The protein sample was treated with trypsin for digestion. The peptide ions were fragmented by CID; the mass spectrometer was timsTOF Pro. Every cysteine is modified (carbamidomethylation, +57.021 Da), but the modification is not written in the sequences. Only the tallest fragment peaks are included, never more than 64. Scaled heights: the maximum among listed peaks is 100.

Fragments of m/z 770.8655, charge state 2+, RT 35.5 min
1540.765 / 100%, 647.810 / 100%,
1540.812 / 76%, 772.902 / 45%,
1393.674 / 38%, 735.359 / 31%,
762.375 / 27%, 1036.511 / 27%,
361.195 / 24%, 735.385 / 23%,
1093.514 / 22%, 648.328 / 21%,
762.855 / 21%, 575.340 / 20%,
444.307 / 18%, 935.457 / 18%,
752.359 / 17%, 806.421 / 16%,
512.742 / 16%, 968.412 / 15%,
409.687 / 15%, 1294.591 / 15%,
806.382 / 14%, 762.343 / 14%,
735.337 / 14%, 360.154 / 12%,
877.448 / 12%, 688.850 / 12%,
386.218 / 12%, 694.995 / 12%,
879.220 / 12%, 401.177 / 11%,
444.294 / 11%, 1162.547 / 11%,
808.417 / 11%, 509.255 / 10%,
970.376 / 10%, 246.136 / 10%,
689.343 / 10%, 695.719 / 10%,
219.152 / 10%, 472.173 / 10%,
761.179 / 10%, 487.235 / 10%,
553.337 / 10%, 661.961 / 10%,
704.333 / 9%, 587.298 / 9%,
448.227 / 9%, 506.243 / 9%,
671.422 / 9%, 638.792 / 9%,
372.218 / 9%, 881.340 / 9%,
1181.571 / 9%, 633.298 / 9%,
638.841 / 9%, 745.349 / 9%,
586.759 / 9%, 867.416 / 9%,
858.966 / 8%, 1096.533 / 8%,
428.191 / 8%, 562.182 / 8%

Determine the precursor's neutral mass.
With 1.00728 as the proton mass, (m/z − 1.00728) × 2 = 1539.716 Da.

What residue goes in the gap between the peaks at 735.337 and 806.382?
The interval measures 71.045 and matches alanine (A), residue mass 71.037.

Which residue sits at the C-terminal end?
That is arginine (R).

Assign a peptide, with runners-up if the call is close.
FVNSGTEACMGVLR
Assignment confidence: 0.99

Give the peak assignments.
219.152: a2, 360.154: internal NSGT, 361.195: b3, 444.294: y4, 448.227: b4, 487.235: b5-H2O, 575.340: y5, 638.792: y12-H2O++, 647.810: y12++, 735.337: b7, 735.359: y6, 762.343: prec-NH3++, 806.382: b8, 806.421: y7, 935.457: y8, 1036.511: y9, 1093.514: y10, 1162.547: y11-H2O, 1294.591: y12, 1393.674: y13

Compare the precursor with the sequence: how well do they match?
The theoretical value, m/z 770.8660, yields a relative error of -0.6 ppm.

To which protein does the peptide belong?
Glutamate-1-semialdehyde 2,1-aminomutase 1, chloroplastic (GSA1, P42799), residues 160 to 173; it is shared, with other genes numbering 4.